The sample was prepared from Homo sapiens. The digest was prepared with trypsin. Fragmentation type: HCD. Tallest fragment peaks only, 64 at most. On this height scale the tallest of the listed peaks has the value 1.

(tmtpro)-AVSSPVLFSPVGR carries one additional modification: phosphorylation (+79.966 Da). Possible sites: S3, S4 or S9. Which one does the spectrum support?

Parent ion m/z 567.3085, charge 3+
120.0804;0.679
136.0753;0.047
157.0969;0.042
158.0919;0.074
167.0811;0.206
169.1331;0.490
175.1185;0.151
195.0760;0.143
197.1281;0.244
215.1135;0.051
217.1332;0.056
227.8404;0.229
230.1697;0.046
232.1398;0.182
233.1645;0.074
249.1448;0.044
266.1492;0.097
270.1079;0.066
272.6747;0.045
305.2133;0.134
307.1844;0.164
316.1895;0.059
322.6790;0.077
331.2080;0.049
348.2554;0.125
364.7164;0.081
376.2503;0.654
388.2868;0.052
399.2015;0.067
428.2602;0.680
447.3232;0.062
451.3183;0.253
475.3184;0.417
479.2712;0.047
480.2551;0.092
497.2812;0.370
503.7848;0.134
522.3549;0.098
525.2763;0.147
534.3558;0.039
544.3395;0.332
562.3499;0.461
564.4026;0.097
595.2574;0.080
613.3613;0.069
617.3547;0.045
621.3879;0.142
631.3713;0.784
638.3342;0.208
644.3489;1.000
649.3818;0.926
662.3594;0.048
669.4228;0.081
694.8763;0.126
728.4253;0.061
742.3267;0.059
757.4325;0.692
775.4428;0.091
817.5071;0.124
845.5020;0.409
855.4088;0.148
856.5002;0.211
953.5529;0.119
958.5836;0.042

Supporting ion data: b4 at 649.3818, b6 at 845.5020 and y7 at 855.4088. Fit: S9, not S4. Take b3 at 562.3499, b4 at 649.3818 and b6 at 845.5020: this evidence fits S9 and not S3. With the modification at S9, the peptide reads (tmtpro)-AVSSPVLFS(ph)PVGR.

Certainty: 99%
Peaks accounted for: {"120.0804": "immonium F", "157.0969": "int. VG", "158.0919": "y1-NH3", "169.1331": "int. PV-CO", "175.1185": "y1", "197.1281": "int. PV", "215.1135": "y2-NH3", "232.1398": "y2", "249.1448": "y5-H3PO4++", "305.2133": "intact tag", "322.6790": "y6-H3PO4++", "331.2080": "y3", "348.2554": "a1", "376.2503": "b1", "428.2602": "y4", "447.3232": "a2", "475.3184": "b2", "497.2812": "y5-H3PO4", "534.3558": "a3", "544.3395": "b3-H2O", "562.3499": "b3", "595.2574": "y5", "621.3879": "a4", "631.3713": "b4-H2O", "644.3489": "y6-H3PO4", "649.3818": "b4", "728.4253": "b5-H2O", "742.3267": "y6", "757.4325": "y7-H3PO4", "817.5071": "a6", "845.5020": "b6", "855.4088": "y7", "856.5002": "y8-H3PO4", "953.5529": "y9-H3PO4", "958.5836": "b7"}